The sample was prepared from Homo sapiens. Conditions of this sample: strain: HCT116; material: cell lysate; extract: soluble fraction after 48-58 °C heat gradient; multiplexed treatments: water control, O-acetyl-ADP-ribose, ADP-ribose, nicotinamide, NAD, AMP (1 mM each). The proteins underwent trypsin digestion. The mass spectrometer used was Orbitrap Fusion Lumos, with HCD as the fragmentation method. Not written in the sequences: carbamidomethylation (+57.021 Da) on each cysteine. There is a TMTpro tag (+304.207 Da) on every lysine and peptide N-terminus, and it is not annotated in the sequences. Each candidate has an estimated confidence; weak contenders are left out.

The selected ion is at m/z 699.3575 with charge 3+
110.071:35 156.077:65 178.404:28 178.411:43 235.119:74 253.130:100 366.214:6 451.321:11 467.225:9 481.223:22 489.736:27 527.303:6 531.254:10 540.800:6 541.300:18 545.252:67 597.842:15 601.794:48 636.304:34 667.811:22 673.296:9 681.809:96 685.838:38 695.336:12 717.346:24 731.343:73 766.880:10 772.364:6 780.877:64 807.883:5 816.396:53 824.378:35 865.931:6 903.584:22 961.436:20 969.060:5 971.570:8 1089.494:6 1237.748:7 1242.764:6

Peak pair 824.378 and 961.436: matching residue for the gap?
The peaks are 137.058 apart, matching histidine (H) with residue mass 137.059.

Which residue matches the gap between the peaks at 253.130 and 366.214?
The match is leucine or isoleucine (L/I): gap 113.084, residue mass 113.084.

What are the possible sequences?
#1 TCEEHQLCVVAVLPH: almost certain, 99%

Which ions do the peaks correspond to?
| m/z | ion |
|---|---|
| 110.071 | H immonium |
| 156.077 | y(1) |
| 235.119 | y(2)-H2O |
| 253.130 | y(2) |
| 366.214 | y(3) |
| 481.223 | b(5)²⁺ |
| 545.252 | b(6)²⁺ |
| 601.794 | b(7)²⁺ |
| 673.296 | b(8)-NH3²⁺ |
| 681.809 | b(8)²⁺ |
| 695.336 | b(3) |
| 731.343 | b(9)²⁺ |
| 772.364 | b(10)-NH3²⁺ |
| 780.877 | b(10)²⁺ |
| 807.883 | b(11)-NH3²⁺ |
| 816.396 | b(11)²⁺ |
| 824.378 | b(4) |
| 865.931 | b(12)²⁺ |
| 961.436 | b(5) |
| 1089.494 | b(6) |

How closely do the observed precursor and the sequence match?
We calculate m/z 699.3578, so the error is -0.4 ppm.